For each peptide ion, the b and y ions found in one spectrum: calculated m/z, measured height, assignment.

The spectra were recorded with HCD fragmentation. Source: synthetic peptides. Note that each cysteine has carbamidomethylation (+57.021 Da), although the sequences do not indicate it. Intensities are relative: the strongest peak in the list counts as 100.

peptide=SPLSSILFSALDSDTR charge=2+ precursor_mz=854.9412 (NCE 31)
[175.119, 5] [y1]
[185.092, 29] [b2]
[276.167, 61] [y2]
[298.176, 40] [b3]
[385.208, 28] [b4]
[391.194, 3] [y3]
[472.240, 13] [b5]
[478.226, 30] [y4]
[585.324, 16] [b6]
[593.253, 13] [y5]
[698.408, 10] [b7]
[706.337, 16] [y6]
[777.374, 23] [y7]
[811.425, 1] [y15++]
[845.477, 3] [b8]
[864.406, 69] [y8]
[1011.474, 100] [y9]
[1124.558, 96] [y10]
[1237.642, 25] [y11]
[1324.674, 26] [y12]
[1411.706, 32] [y13]
[1524.790, 6] [y14]

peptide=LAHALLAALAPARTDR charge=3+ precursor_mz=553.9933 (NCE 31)
[175.119, 14] [y1]
[185.128, 6] [b2]
[322.187, 24] [b3]
[358.196, 3] [y6++]
[393.224, 10] [b4]
[393.714, 2] [y7++]
[450.257, 2] [y8++]
[485.775, 7] [y9++]
[506.309, 8] [b5]
[521.294, 24] [y10++]
[577.836, 39] [y11++]
[619.393, 2] [b6]
[634.378, 71] [y12++]
[669.896, 100] [y13++]
[690.430, 4] [b7]
[715.385, 4] [y6]
[738.426, 15] [y14++]
[761.467, 2] [b8]
[773.944, 6] [y15++]
[899.506, 1] [y8]

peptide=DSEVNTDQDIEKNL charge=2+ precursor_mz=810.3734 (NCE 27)
[132.102, 3] [y1]
[203.066, 21] [b2]
[246.145, 24] [y2]
[332.109, 100] [b3]
[374.240, 38] [y3]
[431.177, 39] [b4]
[503.282, 29] [y4]
[545.220, 8] [b5]
[616.366, 9] [y5]
[644.823, 4] [y11++]
[646.268, 11] [b6]
[687.805, 3] [b12++]
[731.393, 11] [y6]
[744.826, 3] [b13++]
[761.295, 4] [b7]
[859.452, 9] [y7]
[889.353, 4] [b8]
[974.479, 18] [y8]
[1004.380, 7] [b9]
[1075.527, 21] [y9]
[1117.464, 7] [b10]
[1189.570, 53] [y10]
[1246.507, 3] [b11]
[1288.638, 12] [y11]
[1417.681, 1] [y12]

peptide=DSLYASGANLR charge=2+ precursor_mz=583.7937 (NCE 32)
[175.119, 6] [y1]
[203.066, 13] [b2]
[288.203, 2] [y2]
[309.172, 1] [y6++]
[316.150, 21] [b3]
[402.246, 3] [y3]
[426.222, 1] [y8++]
[473.283, 4] [y4]
[479.214, 4] [b4]
[482.764, 1] [y9++]
[530.305, 25] [y5]
[550.251, 1] [b5]
[617.337, 71] [y6]
[637.283, 1] [b6]
[688.374, 100] [y7]
[851.437, 67] [y8]
[964.521, 4] [y9]

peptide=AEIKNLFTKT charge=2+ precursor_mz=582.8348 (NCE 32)
[120.066, 13] [y1]
[201.087, 100] [b2]
[248.160, 77] [y2]
[314.171, 14] [b3]
[349.208, 34] [y3]
[426.253, 20] [y7++]
[442.266, 11] [b4]
[482.795, 60] [y8++]
[496.277, 22] [y4]
[547.316, 5] [y9++]
[556.309, 23] [b5]
[609.361, 12] [y5]
[669.393, 49] [b6]
[723.404, 52] [y6]
[816.461, 48] [b7]
[851.499, 73] [y7]
[917.509, 49] [b8]
[964.583, 43] [y8]

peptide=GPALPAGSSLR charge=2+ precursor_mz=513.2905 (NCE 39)
[155.081, 36] [b2]
[175.119, 13] [y1]
[226.119, 77] [b3]
[288.203, 1] [y2]
[339.203, 5] [b4]
[344.193, 8] [y7++]
[375.235, 1] [y3]
[400.735, 1] [y8++]
[462.267, 1] [y4]
[507.293, 1] [b6]
[519.289, 8] [y5]
[590.326, 10] [y6]
[651.346, 1] [b8]
[687.378, 100] [y7]
[800.462, 4] [y8]
[871.500, 4] [y9]

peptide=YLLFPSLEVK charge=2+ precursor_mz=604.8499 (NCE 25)
[147.113, 2] [y1]
[246.181, 3] [y2]
[277.155, 89] [b2]
[336.700, 6] [y6++]
[375.224, 1] [y3]
[390.239, 40] [b3]
[410.234, 3] [y7++]
[466.776, 3] [y8++]
[488.308, 1] [y4]
[523.318, 2] [y9++]
[537.307, 9] [b4]
[575.340, 2] [y5]
[634.360, 1] [b5]
[672.393, 92] [y6]
[819.461, 65] [y7]
[932.545, 100] [y8]
[963.519, 1] [b8]
[1045.629, 5] [y9]
[1062.587, 1] [b9]

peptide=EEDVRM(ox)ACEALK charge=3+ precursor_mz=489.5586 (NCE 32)
[147.113, 83] [y1]
[259.092, 4] [b2]
[260.197, 35] [y2]
[310.657, 5] [y5++]
[331.234, 32] [y3]
[346.176, 1] [y6++]
[460.277, 34] [y4]
[497.744, 100] [y8++]
[547.278, 61] [y9++]
[604.792, 87] [y10++]
[620.307, 40] [y5]
[629.289, 4] [b5]
[669.313, 11] [y11++]
[691.344, 21] [y6]
[838.380, 7] [y7]

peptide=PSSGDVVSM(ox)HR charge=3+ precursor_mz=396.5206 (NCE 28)
[175.119, 28] [y1]
[185.092, 6] [b2]
[273.626, 14] [y4++]
[312.178, 22] [y2]
[323.160, 14] [y5++]
[372.695, 7] [y6++]
[430.208, 6] [y7++]
[444.173, 61] [b5]
[459.213, 12] [y3]
[502.235, 19] [y9++]
[543.241, 32] [b6]
[545.751, 29] [y10++]
[546.245, 100] [y4]
[645.314, 32] [y5]
[744.382, 9] [y6]

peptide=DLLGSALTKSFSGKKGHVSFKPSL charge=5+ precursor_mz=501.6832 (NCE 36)
[110.071, 34] [imm(H)]
[132.102, 56] [y1]
[219.134, 11] [y2]
[229.118, 100] [b2]
[316.187, 87] [y3]
[342.202, 3] [b3]
[389.229, 6] [y7++]
[428.919, 3] [y12+++]
[444.282, 11] [y4]
[457.758, 11] [y8++]
[457.930, 8] [y13+++]
[486.269, 10] [y9++]
[493.779, 6] [b10++]
[535.963, 10] [y15+++]
[550.317, 11] [y10++]
[567.314, 4] [b11++]
[578.661, 23] [y16+++]
[591.350, 11] [y5]
[612.344, 44] [y17+++]
[614.364, 6] [y11++]
[642.875, 9] [y12++]
[650.039, 48] [y18+++]
[673.718, 36] [y19+++]
[678.382, 30] [y6]
[686.391, 27] [y13++]
[702.728, 28] [y20+++]
[703.388, 27] [b14++]
[721.736, 86] [y21+++]
[759.925, 16] [y14++]
[777.451, 10] [y7]
[803.441, 33] [y15++]
[867.489, 10] [y16++]
[918.012, 9] [y17++]
[971.531, 4] [y9]

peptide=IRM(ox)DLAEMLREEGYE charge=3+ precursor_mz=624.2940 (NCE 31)
[148.060, 74] [y1]
[266.631, 2] [b4++]
[311.124, 11] [y2]
[323.173, 2] [b5++]
[358.692, 2] [b6++]
[513.732, 2] [y8++]
[532.255, 10] [b4]
[623.326, 9] [b10++]
[645.339, 8] [b5]
[687.847, 6] [b11++]
[716.376, 9] [b6]
[752.368, 21] [b12++]
[780.879, 100] [b13++]
[782.332, 8] [y6]
[845.419, 12] [b7]
[862.411, 66] [b14++]
[895.416, 8] [y7]
[976.459, 5] [b8]
[1026.456, 7] [y8]
[1155.499, 5] [y9]

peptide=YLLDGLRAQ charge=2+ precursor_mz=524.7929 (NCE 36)
[147.076, 1] [y1]
[218.114, 2] [y2]
[277.155, 29] [b2]
[330.177, 1] [y6++]
[374.215, 3] [y3]
[386.719, 1] [y7++]
[390.239, 1] [b3]
[487.299, 3] [y4]
[544.320, 54] [y5]
[659.347, 97] [y6]
[772.431, 100] [y7]
[831.472, 1] [b7]
[885.515, 9] [y8]